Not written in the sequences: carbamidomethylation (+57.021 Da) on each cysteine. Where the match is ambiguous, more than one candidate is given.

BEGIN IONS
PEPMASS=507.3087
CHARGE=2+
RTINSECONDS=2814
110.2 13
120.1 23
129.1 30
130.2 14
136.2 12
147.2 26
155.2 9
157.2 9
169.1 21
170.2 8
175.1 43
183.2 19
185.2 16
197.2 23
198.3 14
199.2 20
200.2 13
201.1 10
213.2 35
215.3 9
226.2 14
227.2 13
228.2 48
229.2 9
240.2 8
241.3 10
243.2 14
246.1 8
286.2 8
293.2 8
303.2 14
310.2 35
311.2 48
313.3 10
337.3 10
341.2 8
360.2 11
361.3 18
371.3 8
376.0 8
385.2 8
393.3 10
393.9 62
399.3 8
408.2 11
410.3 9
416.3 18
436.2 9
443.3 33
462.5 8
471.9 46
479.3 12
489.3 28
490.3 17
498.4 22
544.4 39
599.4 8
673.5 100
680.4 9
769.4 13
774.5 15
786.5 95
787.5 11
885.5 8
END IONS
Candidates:
1) AGVLEQLKR: 99%
Formula: C44H80N14O13; Mass error: -0.1 ppm; Bonds covered: 8 of 8; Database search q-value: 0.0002
What each peak is: {"b2": 129.1, "y1-H2O": 157.2, "y1": 175.1, "b3": 228.2, "y2-NH3": 286.2, "y2": 303.2, "a4": 313.3, "y5^2+": 337.3, "b4": 341.2, "y6^2+": 393.9, "y3-NH3": 399.3, "y3": 416.3, "y7^2+": 443.3, "y8^2+": 471.9, "precursor-H2O^2+": 498.4, "y4": 544.4, "y5": 673.5, "y6": 786.5, "y6 13C": 787.5, "y7": 885.5}

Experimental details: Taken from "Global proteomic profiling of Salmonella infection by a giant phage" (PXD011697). Taxonomy: Salmonella phage SPN3US. Sample details: material: cells; medium: M9CA medium with glucose. Proteins were cut into peptides with trypsin. The peptides were measured on Orbitrap Fusion Lumos. The fragment scans are low resolution (about ±0.5 m/z).